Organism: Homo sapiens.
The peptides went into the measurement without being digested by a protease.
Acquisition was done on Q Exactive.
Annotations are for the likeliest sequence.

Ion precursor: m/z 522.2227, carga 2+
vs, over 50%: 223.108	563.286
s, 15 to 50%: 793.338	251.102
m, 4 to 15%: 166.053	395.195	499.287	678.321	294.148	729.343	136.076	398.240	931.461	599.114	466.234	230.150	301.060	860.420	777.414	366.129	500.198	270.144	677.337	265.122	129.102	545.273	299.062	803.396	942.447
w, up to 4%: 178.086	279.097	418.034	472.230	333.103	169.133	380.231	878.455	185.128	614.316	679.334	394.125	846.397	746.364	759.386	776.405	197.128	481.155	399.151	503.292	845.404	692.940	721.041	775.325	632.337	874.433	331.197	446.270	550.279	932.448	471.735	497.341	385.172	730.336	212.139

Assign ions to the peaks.
| m/z | ion |
|---|---|
| 166.053 | y1 |
| 294.148 | y2 |
| 395.195 | y3 |
| 466.234 | y4 |
| 563.286 | y5 |
| 793.338 | y7 |
| 251.102 | b2 |
| 366.129 | b3 |
| 481.155 | b4 |
| 230.150 | y2-CH4SO |
| 331.197 | y3-CH4SO |
| 499.287 | y5-CH4SO |
| 545.273 | y5-H2O |
| 614.316 | y6-CH4SO |
| 729.343 | y7-CH4SO |
| 775.325 | y7-H2O |
| 223.108 | a2 |
| 270.144 | int PAT |
| 279.097 | int YD |
| 385.172 | int DPAT |
| 394.125 | int YDD |
| 398.240 | int PATK |
| 399.151 | int DDPA |
| 136.076 | imm Y |

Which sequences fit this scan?
SYDDPATKM[+15.9949]
ID confidence: 99%

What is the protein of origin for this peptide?
Protein FAM3A (FAM3A, P98173), residues 150 to 158.

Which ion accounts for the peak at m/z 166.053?
The peak at m/z 166.053 comes from y1, that is, the last residue (M), charge 1+.

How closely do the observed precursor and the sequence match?
Calculated m/z 522.2211 implies an error of +3.0 ppm.

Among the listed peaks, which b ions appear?
b2, b3 and b4.